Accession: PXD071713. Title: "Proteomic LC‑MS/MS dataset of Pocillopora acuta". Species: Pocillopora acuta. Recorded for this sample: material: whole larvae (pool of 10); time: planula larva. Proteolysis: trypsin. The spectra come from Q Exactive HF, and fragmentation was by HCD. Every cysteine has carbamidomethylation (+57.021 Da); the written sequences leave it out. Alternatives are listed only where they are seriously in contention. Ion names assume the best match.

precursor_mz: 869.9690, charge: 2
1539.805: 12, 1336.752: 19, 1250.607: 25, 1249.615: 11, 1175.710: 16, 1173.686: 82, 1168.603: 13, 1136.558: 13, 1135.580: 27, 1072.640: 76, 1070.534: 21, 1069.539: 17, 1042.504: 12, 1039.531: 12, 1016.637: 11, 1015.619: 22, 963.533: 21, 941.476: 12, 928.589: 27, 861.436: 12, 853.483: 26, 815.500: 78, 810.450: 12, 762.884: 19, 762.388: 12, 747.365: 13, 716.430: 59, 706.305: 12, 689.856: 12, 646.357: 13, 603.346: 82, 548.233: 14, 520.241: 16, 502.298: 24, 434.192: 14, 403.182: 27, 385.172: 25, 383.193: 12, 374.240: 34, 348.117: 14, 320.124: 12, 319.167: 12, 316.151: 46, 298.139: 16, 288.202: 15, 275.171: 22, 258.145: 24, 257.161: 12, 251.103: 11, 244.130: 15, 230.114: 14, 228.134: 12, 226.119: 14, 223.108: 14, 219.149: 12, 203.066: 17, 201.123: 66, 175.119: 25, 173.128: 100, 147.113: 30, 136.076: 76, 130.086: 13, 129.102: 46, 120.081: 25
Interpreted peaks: 173.128 = a2; 603.346 = y5; 1173.686 = y11; 815.500 = y7; 136.076 = Y immonium; 1072.640 = y10; 201.123 = b2; 716.430 = y6; 129.102 = y1-H2O; 316.151 = b3; 374.240 = y3; 147.113 = y1; 928.589 = y8; 403.182 = b4; 385.172 = b4-H2O; 258.145 = y2-NH3; 502.298 = y4; 1015.619 = y9; 275.171 = y2; 1336.752 = y12; 203.066 = internal-DS; 298.139 = b3-H2O; 548.233 = b5-H2O; 230.114 = internal-TQ; 223.108 = internal-SY-CO; 130.086 = y1-NH3; 257.161 = y2-H2O; 228.134 = internal-QV; 706.305 = b7-H2O; 251.103 = internal-SY
Sequence: SLDSYTGSIVITQVQK
Confidence: very strong
Theoretical neutral mass: 1737.9149 Da | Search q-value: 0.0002 | Source protein: Ig-like domain-containing protein (pdam_00001847, A0A3M6TNR2) | Protein positions: 161-176 | Neutral mass: 1737.923 Da | Residues the ladder does not order: S1-L2